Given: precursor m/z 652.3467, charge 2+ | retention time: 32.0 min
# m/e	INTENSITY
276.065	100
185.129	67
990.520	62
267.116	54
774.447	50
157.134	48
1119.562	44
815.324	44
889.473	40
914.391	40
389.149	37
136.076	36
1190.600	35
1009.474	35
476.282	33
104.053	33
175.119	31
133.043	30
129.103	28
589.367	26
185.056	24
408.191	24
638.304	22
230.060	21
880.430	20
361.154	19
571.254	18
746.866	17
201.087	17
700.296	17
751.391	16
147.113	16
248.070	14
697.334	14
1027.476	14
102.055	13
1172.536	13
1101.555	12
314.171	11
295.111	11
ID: IAETDGQLSTLR (very high)
Chemical formula: C54H94N16O21 | Bond coverage: 8 of 11 | Source protein: peptidylprolyl isomerase (LOC116308236, A0A6P8J4C0) | Protein positions: 670-681 | Order not fixed by the main ion series: G6-Q7, S9-L11
Fragment matches: y1 = 175.119, y4 = 476.282, y5 = 589.367, y7 = 774.447, y8 = 889.473, y9 = 990.520, y10 = 1119.562, y11 = 1190.600, b2 = 185.129, b3 = 314.171, y10-H2O = 1101.555, a2 = 157.134, imm E = 102.055
Looks chimeric with: MYEELYYHR [z=2] - b2 = 295.111, y4 = 638.304, y5 = 751.391, y6 = 880.430, y7 = 1009.474, y8 = 1172.536

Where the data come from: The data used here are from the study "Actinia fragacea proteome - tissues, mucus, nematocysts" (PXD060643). Species sampled: Actinia fragacea. Enzymatic digestion was performed using trypsin. Tandem mass spectra were obtained on Q Exactive HF by means of HCD fragmentation.